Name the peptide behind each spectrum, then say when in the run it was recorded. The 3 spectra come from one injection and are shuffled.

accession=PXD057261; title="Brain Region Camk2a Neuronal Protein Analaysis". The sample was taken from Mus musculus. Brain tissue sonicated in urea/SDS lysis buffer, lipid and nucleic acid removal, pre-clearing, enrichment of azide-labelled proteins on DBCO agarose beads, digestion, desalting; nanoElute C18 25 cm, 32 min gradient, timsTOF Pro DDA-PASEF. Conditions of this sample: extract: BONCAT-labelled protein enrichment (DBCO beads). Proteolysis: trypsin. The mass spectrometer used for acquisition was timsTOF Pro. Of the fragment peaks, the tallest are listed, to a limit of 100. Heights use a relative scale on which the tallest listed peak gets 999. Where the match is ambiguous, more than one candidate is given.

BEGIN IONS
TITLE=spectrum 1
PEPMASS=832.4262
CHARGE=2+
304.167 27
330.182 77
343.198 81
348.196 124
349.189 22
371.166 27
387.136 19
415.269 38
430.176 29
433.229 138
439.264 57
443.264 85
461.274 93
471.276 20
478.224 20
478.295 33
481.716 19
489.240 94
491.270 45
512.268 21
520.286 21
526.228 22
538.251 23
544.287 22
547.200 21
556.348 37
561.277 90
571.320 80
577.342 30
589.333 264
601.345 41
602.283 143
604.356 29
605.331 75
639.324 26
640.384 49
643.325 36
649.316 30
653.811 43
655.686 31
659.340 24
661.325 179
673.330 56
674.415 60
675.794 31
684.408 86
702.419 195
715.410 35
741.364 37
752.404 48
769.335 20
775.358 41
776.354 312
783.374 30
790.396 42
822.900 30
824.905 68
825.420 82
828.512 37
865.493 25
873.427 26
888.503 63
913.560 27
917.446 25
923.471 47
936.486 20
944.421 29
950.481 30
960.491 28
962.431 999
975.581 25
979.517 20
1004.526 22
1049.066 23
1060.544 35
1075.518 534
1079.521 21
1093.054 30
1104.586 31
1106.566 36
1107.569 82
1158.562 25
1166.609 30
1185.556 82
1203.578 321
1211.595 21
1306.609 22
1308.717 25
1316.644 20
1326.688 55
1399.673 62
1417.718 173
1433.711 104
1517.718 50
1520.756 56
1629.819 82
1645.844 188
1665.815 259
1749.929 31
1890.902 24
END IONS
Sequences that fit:
1. FVTLQIWDTAGQER	very high, 99%
Assigned peaks:
304.17,y2+
330.18,b3-H2O+
343.20,internal TLQ
348.20,b3+
443.26,b4-H2O+
461.27,b4+
481.72,y8++
489.24,y4+
571.32,b5-H2O+
589.33,b5+
602.28,y10++
643.33,y6-H2O+
661.33,y6+
684.41,b6-H2O+
702.42,b6+
776.35,y7+
888.50,b7+
944.42,y8-H2O+
962.43,y8+
1075.52,y9+
1104.59,b9+
1158.56,b10-NH3+
1185.56,y10-H2O+
1203.58,y10+
1316.64,y11+
1399.67,y12-H2O+
1417.72,y12+
Recorded at 25.6 min

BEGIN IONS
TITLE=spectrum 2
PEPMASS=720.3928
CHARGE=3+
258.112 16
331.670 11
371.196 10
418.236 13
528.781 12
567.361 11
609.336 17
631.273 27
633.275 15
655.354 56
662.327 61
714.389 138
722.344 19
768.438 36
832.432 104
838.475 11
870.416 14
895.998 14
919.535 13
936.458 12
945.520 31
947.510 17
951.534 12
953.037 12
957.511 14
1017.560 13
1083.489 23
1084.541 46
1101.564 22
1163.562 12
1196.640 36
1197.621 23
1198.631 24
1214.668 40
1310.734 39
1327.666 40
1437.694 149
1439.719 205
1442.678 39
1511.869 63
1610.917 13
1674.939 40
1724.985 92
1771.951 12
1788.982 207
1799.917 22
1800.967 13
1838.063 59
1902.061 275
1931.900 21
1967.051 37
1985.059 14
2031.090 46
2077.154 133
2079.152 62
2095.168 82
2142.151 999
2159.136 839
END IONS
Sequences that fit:
1. QEINYTRPVIILGPM(ox)KDR	very high, 99%
Assigned peaks:
258.11,b2+
331.67,y5++
371.20,b3+
418.24,y3+
631.27,b5-NH3+
655.35,b11-H2O++
662.33,y5+
714.39,precursor-H2O+++
768.44,y7-CH4SO+
832.43,y7+
919.54,y16-CH4SO++
945.52,y8+
951.53,y16++
1084.54,b9-NH3+
1101.56,b9+
1196.64,b10-H2O+
1197.62,b10-NH3+
1198.63,b10-NH3+ iso1
1214.67,b10+
1310.73,b11-NH3+
1511.87,y13+
1674.94,y14+
1724.99,y15-CH4SO+
1771.95,y15-NH3+
1788.98,y15+
1838.06,y16-CH4SO+
1902.06,y16+
1967.05,b17-H2O+
1985.06,b17+
2031.09,y17+
Recorded at 17.9 min

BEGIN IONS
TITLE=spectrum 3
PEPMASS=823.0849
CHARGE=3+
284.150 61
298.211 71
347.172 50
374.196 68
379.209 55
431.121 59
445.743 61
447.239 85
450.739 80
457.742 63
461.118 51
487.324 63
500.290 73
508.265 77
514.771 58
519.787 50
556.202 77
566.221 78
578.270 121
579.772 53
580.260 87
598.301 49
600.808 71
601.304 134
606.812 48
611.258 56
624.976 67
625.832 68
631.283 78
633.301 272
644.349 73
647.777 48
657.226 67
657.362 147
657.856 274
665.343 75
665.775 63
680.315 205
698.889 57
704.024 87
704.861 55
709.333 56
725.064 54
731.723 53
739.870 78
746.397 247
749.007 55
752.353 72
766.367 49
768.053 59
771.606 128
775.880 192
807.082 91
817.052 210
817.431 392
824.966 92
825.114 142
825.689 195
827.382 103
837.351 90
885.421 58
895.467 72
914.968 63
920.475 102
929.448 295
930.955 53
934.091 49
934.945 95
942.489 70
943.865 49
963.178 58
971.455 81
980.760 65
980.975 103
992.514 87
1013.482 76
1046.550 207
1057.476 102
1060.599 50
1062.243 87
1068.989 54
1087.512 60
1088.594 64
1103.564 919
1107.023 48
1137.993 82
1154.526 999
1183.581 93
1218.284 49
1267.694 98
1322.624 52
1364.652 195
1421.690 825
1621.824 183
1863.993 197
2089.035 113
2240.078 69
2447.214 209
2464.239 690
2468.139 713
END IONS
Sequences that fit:
1. RQNAYIATQGPLPETFGDFWR	high, 90%
Assigned peaks:
450.74,b8-H2O++
508.27,y3+
514.77,b9-H2O++
600.81,b11++
633.30,b5+
657.36,b12++
680.32,y5+
746.40,b6+
766.37,y13-H2O++
817.43,b7+
827.38,y6+
1046.55,b9+
1057.48,y8+
1103.56,b10+
1154.53,y9+
1183.58,b11-NH3+
1364.65,y11+
1421.69,y12+
2089.04,b19-H2O+
Recorded at 27.3 min